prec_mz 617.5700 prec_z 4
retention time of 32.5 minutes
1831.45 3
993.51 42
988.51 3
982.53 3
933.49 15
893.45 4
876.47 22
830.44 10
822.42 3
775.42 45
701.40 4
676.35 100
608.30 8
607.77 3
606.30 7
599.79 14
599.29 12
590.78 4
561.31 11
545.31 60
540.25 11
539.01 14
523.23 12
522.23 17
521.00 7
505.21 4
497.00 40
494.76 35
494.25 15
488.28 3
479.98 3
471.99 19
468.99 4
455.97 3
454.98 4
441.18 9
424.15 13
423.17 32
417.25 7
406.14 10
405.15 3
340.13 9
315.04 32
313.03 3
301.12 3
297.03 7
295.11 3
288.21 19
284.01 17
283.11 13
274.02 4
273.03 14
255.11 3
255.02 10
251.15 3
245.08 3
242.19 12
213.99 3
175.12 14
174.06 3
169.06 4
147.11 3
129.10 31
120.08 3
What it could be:
#1 [Carbamyl]-FVEGLRVFDKEGNGTVMGAELR [0.90]
Theoretical neutral mass: 2466.2325 Da
Precursor mass error: +7.4 ppm
Explained intensity: 37%
Bond coverage: 9 of 21
Measured neutral mass: 2466.251 Da
Order taken from the database: F1-N13
Annotated peaks:
- imm F, 120.08
- y1, 175.12
- EGN-H2O internal, 283.11
- y2, 288.21
- EGN internal, 301.12
- y3, 417.25
- y4, 488.28
- y5, 545.31
- y12-H2O^2+, 608.30
- y6, 676.35
- y7, 775.42
- y8, 876.47
- y9, 933.49

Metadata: Taxon: Homo sapiens. Fragmented using HCD.